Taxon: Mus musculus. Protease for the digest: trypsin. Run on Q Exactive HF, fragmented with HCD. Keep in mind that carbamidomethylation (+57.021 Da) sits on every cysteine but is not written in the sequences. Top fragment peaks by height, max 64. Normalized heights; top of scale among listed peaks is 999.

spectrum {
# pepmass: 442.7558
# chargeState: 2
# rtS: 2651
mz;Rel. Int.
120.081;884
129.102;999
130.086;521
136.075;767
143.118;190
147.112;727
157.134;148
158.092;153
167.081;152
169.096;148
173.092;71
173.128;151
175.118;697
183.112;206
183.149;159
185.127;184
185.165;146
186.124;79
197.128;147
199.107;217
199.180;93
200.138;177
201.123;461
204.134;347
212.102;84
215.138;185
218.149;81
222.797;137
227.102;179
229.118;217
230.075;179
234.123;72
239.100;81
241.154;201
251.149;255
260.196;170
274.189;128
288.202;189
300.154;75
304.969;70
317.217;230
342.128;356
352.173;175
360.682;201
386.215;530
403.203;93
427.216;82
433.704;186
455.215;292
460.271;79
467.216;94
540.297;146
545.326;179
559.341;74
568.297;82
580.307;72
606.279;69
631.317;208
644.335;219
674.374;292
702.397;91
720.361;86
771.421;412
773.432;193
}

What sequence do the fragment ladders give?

The neutral mass calculated from the precursor m/z 442.7558 and charge 2+ is 883.497 Da.

y ions read from the C-terminal end; the starting point is water plus a proton (19.018):
y1 147.112: +128.094 = K
y2 204.134: +57.022 = G
y3 317.217: +113.083 = L/I
y5 545.326: +228.109 = tentatively D + L/I, or E + V, or M + P, order unknown
y6 674.374: +129.048 = E
y7 771.421: +97.047 = P
From the last y ion up to MH+: 113.08 = L/I

Start at 1.007 (a proton) and follow the b series from the N-terminus:
b ion 455.215: +454.208 = a stretch of undetermined residues
b ion 568.297: +113.082 = L/I
Last b ion to MH+ minus water: 298.20 = a stretch of undetermined residues

The complement of y 545.326 lies 115.03 from b 455.215: D

The matched sequence, IPEDILGK, has a theoretical mass of 883.501 Da. The ladders do not distinguish L from I.

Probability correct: 95%
Annotation: 129.102 = y1-H2O, 130.086 = y1-NH3, 147.112 = y1, 183.149 = a2, 186.124 = y2-H2O, 204.134 = y2, 317.217 = y3, 342.128 = int. PED, 386.215 = y7^2, 427.216 = a4, 455.215 = b4, 545.326 = y5, 568.297 = b5, 674.374 = y6, 771.421 = y7